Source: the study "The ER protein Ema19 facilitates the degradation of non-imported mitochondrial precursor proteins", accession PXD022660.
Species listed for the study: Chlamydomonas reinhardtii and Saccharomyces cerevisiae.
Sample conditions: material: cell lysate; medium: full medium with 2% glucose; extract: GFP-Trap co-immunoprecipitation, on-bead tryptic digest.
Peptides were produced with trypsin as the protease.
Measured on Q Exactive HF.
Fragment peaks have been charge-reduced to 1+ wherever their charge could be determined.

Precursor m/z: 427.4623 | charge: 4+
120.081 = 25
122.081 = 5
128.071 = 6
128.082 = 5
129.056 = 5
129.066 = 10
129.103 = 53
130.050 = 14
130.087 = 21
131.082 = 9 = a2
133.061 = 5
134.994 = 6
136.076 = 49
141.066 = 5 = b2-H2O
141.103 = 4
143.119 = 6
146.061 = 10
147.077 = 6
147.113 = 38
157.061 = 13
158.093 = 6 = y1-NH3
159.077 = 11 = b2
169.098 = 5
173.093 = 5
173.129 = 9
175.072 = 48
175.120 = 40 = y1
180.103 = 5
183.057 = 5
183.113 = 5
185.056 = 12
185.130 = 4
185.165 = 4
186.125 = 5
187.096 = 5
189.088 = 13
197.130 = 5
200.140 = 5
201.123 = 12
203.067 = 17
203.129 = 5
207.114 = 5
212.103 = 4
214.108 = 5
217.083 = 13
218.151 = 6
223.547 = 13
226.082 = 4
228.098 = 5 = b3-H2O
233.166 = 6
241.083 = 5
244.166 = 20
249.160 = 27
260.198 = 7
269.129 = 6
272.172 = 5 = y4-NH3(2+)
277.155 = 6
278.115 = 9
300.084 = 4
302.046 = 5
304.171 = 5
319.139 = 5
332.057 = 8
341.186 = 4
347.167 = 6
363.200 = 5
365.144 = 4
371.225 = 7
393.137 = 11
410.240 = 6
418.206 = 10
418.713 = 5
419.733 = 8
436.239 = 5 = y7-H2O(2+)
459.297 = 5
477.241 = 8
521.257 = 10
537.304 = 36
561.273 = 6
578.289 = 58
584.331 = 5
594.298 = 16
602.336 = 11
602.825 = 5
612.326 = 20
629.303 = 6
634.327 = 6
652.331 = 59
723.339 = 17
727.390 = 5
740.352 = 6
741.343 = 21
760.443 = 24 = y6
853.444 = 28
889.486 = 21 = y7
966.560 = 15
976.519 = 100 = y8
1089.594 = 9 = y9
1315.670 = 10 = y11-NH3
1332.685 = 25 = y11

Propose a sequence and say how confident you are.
{"ASSEENISEAEKTRR": "99%"}

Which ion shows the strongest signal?
The ion y8 gives the peak at m/z 976.519; it corresponds to the last 8 residues (SEAEKTRR), charge 1+.

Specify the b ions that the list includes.
b2.